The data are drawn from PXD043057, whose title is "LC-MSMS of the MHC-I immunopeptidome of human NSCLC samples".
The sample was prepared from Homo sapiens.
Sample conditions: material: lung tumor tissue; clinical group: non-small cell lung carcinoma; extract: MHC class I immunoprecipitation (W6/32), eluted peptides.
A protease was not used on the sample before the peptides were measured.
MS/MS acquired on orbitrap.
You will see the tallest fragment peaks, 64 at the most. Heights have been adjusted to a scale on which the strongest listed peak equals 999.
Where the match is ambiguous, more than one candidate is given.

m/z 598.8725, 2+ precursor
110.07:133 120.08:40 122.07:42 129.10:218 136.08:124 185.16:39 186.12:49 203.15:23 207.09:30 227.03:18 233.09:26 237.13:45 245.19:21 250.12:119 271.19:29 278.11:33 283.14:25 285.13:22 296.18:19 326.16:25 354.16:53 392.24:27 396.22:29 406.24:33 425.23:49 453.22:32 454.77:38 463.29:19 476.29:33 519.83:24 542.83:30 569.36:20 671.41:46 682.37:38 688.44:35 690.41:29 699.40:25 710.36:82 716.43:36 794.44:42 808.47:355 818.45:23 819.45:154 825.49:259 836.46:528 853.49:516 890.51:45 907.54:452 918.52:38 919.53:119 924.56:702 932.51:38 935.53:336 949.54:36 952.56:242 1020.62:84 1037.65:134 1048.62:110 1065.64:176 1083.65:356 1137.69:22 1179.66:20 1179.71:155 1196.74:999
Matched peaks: imm(H) = 110.07, imm(F) = 120.08, y2 = 245.19, b2-NH3 = 296.18, b4 = 569.36, a5 = 688.44, b5-NH3 = 699.40, b5 = 716.43, a6 = 825.49, b6-NH3 = 836.46, b6 = 853.49, a7 = 924.56, b7-NH3 = 935.53, b7 = 952.56, a8 = 1037.65, b8-NH3 = 1048.62, b8 = 1065.64, prec = 1196.74
Likeliest peptide: RRKQFHVLL (prob. 98%)
Molecular formula: C55H93N19O11
Precursor mass error: +0.2 ppm
Cleavages seen: 5 of 8
Protein: THO complex subunit 7 (THOC7, Q6I9Y2)
Organism: Homo sapiens
Neutral mass: 1195.730 Da
Order not fixed by the main ion series: R1-Q4